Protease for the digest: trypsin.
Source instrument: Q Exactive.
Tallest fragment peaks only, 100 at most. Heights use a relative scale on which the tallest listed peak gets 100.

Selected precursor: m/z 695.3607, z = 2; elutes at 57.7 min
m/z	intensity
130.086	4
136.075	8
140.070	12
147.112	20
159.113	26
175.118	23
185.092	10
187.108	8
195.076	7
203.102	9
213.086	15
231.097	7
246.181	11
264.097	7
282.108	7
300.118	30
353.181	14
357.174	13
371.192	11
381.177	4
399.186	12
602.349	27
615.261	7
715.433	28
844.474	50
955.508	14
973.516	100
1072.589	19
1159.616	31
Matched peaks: 147.112 -> y1 +K, 246.181 -> y2 +V, 602.349 -> y5 +NEI, 715.433 -> y6 +I, 844.474 -> y7 +E, 973.516 -> y8 +E, 1072.589 -> y9 +V, 1159.616 -> y10 +S, 231.097 -> b2 +ET, 130.086 -> y1-NH3, 955.508 -> y8-H2O, 213.086 -> b2-H2O, 300.118 -> b3-H2O, 399.186 -> b4-H2O, 203.102 -> a2, 159.113 -> internal SV-CO, 187.108 -> internal SV, 357.174 -> internal EIN
Match: ETSVEEINEIVK
How sure: 99%
Modified residues: none | Molecular formula: C59H100N14O24 | Calculated mass: 1388.7035 Da | Bonds covered: 8 of 11 | Measured neutral mass: 1388.707 Da